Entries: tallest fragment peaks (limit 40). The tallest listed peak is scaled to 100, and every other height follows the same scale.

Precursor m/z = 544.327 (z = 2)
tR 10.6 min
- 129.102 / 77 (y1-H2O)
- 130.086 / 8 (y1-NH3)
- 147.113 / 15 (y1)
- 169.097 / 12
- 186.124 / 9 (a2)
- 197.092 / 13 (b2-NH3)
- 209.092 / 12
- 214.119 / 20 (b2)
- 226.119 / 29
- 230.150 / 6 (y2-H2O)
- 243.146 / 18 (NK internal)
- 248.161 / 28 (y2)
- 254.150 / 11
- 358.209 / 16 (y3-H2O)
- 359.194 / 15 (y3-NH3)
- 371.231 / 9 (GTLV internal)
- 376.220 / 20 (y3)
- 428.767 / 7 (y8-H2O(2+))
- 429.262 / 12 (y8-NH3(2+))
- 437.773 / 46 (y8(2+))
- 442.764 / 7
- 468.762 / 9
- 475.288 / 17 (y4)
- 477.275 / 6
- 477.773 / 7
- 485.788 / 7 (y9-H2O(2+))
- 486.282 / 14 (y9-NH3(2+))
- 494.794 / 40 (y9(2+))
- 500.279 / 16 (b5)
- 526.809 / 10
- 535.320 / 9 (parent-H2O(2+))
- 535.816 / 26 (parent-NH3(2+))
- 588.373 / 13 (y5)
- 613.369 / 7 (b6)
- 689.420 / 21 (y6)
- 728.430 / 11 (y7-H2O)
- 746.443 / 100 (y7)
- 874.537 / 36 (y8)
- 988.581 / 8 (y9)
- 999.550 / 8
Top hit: VNKGTLVQTK
Conf.: firm
Mods: none
Formula: C47H86N14O15
Explained intensity: 85%
Cleavages seen: 9 of 9
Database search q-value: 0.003
From protein: Histone H1.1 (H1-1, P43275)
Location: 90-99
Organism: Mus musculus
Peptide ends: one end was not made by the enzyme

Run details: Organism: Mus musculus. Sample details: material: chromatoid body from testis; genotype: control (Smg6 floxed, Ngn3-Cre negative); extract: DDX4 immunoprecipitation (chromatoid body isolation). Cleaved with trypsin. Spectra from LTQ Orbitrap Elite, fragmentation method HCD.